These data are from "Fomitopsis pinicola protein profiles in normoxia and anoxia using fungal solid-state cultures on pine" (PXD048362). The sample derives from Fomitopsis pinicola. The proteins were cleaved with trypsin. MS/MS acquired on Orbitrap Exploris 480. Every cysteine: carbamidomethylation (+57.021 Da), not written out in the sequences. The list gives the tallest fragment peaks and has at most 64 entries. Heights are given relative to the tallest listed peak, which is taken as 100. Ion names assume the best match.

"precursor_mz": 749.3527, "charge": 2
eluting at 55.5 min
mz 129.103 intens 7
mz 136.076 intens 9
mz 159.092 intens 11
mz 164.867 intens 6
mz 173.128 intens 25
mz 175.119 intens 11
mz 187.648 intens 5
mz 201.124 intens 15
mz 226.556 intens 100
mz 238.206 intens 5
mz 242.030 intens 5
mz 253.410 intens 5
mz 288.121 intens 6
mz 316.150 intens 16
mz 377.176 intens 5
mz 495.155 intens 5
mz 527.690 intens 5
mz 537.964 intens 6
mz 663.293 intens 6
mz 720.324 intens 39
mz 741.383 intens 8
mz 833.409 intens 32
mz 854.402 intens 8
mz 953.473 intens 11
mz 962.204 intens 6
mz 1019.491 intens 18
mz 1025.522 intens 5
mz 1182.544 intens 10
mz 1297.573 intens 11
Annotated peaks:
* 175.119 = y_1
* 663.293 = y_6
* 720.324 = y_7
* 833.409 = y_8
* 1019.491 = y_9
* 1182.544 = y_10
* 1297.573 = y_11
* 201.124 = b_2
* 316.150 = b_3
* 173.128 = a_2
* 136.076 = Y immonium
* 159.092 = W immonium
Candidate peptides:
1) TVDYWLGGNTSER [0.99]
PTMs: none
Elemental formula: C65H96N18O23
Precursor error: +0.9 ppm
From protein: Beta-mannosidase B (DAEQUDRAFT_704925, A0A165SV10)
Neutral mass: 1496.691 Da